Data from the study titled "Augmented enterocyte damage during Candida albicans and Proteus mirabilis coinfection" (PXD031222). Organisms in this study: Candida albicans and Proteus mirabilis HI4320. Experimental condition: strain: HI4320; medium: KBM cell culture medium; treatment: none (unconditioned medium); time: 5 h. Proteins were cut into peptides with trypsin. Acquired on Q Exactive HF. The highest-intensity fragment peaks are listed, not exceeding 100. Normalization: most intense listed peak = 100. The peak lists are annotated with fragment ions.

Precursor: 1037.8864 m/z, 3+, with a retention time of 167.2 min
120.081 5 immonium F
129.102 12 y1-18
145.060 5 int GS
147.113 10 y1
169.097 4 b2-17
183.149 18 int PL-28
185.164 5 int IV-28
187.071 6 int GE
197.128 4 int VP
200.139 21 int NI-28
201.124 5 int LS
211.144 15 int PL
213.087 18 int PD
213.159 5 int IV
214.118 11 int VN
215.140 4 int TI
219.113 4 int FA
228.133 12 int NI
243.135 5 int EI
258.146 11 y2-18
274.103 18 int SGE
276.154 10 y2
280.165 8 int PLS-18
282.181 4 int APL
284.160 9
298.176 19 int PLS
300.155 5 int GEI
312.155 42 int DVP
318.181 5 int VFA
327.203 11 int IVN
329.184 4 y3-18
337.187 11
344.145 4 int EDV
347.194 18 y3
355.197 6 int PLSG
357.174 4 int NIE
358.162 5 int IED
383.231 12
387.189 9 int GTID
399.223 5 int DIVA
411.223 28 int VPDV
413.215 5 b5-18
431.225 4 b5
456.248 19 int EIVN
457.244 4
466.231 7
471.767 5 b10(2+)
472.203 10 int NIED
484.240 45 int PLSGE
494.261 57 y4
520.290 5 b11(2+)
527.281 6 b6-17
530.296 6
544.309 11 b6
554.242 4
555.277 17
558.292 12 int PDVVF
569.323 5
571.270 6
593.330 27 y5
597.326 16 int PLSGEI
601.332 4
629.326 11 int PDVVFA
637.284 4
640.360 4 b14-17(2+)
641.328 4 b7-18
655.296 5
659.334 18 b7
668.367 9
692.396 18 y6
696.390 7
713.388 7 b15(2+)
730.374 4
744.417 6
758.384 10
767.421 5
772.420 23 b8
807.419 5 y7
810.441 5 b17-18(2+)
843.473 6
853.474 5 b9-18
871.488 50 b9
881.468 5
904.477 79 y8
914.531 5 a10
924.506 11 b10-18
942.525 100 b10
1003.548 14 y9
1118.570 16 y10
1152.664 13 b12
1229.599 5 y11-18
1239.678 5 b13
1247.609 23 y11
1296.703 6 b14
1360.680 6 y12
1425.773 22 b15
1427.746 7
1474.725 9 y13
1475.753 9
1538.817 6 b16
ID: KGSGTIDIVAPLSGEIVNIEDVPDVVFAEK
Probability: 99%
Precursor mass error: -0.4 ppm | Protein match: PTS system glucose-specific EIIA component (crr, B4EZR8) | Residues: 16-45 | Organism: Proteus mirabilis | Measured neutral mass: 3110.637 Da | Order not fixed by the main ion series: K1-T5